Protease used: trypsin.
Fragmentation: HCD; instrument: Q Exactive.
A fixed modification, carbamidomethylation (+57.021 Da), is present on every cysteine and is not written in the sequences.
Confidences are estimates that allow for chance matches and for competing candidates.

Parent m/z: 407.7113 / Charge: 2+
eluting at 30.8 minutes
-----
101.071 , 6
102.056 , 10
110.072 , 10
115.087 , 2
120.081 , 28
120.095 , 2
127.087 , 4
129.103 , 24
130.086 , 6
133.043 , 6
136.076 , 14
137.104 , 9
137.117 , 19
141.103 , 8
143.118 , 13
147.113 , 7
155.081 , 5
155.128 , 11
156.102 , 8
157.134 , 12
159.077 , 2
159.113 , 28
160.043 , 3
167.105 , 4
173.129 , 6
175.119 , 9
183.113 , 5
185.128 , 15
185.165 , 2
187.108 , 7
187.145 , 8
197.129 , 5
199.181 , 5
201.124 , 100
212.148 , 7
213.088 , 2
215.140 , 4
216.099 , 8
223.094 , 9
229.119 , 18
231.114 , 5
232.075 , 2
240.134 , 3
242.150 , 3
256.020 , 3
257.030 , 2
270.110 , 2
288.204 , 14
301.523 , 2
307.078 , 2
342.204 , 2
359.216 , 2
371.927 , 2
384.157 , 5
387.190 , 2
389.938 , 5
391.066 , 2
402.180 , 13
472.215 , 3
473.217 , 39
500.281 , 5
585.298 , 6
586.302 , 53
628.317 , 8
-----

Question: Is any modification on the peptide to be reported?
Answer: Yes. On the peptide: a heavy SILAC label on R7.

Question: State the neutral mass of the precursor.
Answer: Multiplying (m/z − 1.00728) by 2 gives a neutral mass of 813.408 Da.

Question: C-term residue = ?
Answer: Arginine, symbol R.

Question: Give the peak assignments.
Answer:
201.124	a2+
586.302	y5+
473.217	y4+
229.119	b2+
185.128	y1+
402.180	y3+
133.043	C(cam) immonium
242.150	y2+
342.204	b3+

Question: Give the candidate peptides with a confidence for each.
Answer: DILACGR(+10.01)
Confidence in the match: almost certain
Other possibilities: nothing close

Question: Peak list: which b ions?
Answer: b2 and b3.

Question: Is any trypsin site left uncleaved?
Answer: Missed sites: 0.